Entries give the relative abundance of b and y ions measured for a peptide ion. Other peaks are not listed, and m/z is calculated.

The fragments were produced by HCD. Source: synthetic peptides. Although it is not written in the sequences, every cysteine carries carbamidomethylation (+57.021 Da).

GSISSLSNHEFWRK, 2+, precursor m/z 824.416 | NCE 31
147.113 12 y1
258.145 24 b3
303.214 28 y2
345.177 25 b4
489.293 25 y3
552.273 21 y8(2+)
608.815 18 y9(2+)
636.362 37 y4
652.331 29 y10(2+)
695.847 69 y11(2+)
751.363 32 b13(2+)
752.389 52 y12(2+)
765.404 41 y5
795.905 10 y13(2+)
883.427 10 b9
902.463 53 y6
1012.469 23 b10
1016.506 44 y7
1103.538 100 y8
1159.538 12 b11
1216.622 38 y9
1303.654 43 y10
1345.617 7 b12
1390.686 56 y11

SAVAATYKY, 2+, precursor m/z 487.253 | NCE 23
159.076 41 b2
182.081 34 y1
258.145 44 b3
310.176 13 y2
329.182 15 b4
396.716 8 b8(2+)
400.219 7 b5
408.219 32 y7(2+)
443.737 1 y8(2+)
473.239 9 y3
501.267 6 b6
574.287 23 y4
645.324 53 y5
664.330 5 b7
716.361 100 y6
815.430 52 y7
886.467 2 y8

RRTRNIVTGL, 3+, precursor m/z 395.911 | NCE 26
132.102 46 y1
189.123 41 y2
285.683 2 b4(2+)
342.704 7 b5(2+)
389.239 2 y4
399.246 10 b6(2+)
448.780 33 b7(2+)
499.304 7 b8(2+)
527.815 100 b9(2+)

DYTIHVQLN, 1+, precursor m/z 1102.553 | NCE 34
133.061 5 y1
246.145 4 y2
279.098 12 b2
374.203 6 y3
380.145 39 b3
473.272 1 y4
493.229 9 b4
610.331 29 y5
630.288 100 b5
723.415 2 y6
729.357 50 b6
824.462 1 y7
857.415 27 b7
970.499 7 b8
987.526 1 y8

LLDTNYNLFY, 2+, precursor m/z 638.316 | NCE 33
182.081 100 y1
227.175 23 b2
329.150 44 y2
342.202 16 b3
557.293 8 b5
720.356 12 b6
834.399 19 b7

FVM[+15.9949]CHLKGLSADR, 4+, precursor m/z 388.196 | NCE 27
175.119 72 y1
224.611 11 y4(2+)
247.144 14 b2
290.146 39 y2
361.183 59 y3
373.711 25 y7(2+)
386.201 11 y10(3+)
430.253 8 y8(2+)
435.213 63 y11(3+)
448.215 100 y4
468.236 85 y12(3+)
498.783 32 y9(2+)
561.299 16 y5
578.798 57 y10(2+)
618.321 68 y6
652.316 36 y11(2+)
746.416 13 y7
859.500 10 y8

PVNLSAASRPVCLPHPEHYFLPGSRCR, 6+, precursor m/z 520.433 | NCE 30
175.119 6 y1
197.128 65 b2
244.791 6 y6(3+)
246.129 2 y3(2+)
311.171 55 b3
366.682 93 y6(2+)
385.862 16 y9(3+)
423.224 62 y7(2+)
431.549 11 y10(3+)
448.751 5 b9(2+)
491.251 2 y3
496.758 100 y8(2+)
506.914 68 y12(3+)
511.287 10 b5
546.812 10 b11(2+)
552.600 15 y13(3+)
578.283 59 y4
578.290 59 y9(2+)
584.951 33 y14(3+)
609.317 15 b17(3+)
622.646 4 y15(3+)
626.827 16 b12(2+)
646.819 16 y10(2+)
655.004 36 b18(3+)
709.358 7 b19(3+)
711.341 8 y11(2+)
732.357 8 y6
741.363 8 y18(3+)
758.381 3 b20(3+)
759.867 61 y12(2+)
800.425 4 b15(2+)
828.397 6 y13(2+)
876.923 8 y14(2+)

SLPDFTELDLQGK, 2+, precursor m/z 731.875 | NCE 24
147.113 1 y1
201.123 4 b2
204.134 2 y2
298.176 1 b3
332.193 1 y3
413.203 1 b4
445.277 2 y4
525.777 1 y9(2+)
560.304 2 y5
631.817 100 y11(2+)
661.319 1 b6
673.388 3 y6
688.359 1 y12(2+)
790.362 1 b7
802.430 3 y7
903.478 6 y8
1018.473 1 b9
1050.547 4 y9
1131.557 1 b10
1165.573 2 y10
1259.615 1 b11
1262.626 9 y11

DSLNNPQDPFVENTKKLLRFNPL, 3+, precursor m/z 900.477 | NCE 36
132.102 2 y1
203.066 26 b2
229.155 49 y2
316.150 14 b3
430.193 21 b4
490.266 1 y4
500.819 1 y8(2+)
544.236 17 b5
564.866 2 y9(2+)
615.390 2 y10(2+)
641.289 2 b6
646.367 18 y5
672.411 6 y11(2+)
736.933 7 y12(2+)
759.451 15 y6
786.467 10 y13(2+)
860.001 6 y14(2+)
872.535 22 y7
908.528 100 y15(2+)
966.041 22 y16(2+)
1000.630 20 y8
1030.070 6 y17(2+)
1078.597 51 y18(2+)
1128.725 6 y9
1135.618 4 y19(2+)
1192.640 2 y20(2+)
1229.773 5 y10
1343.816 2 y11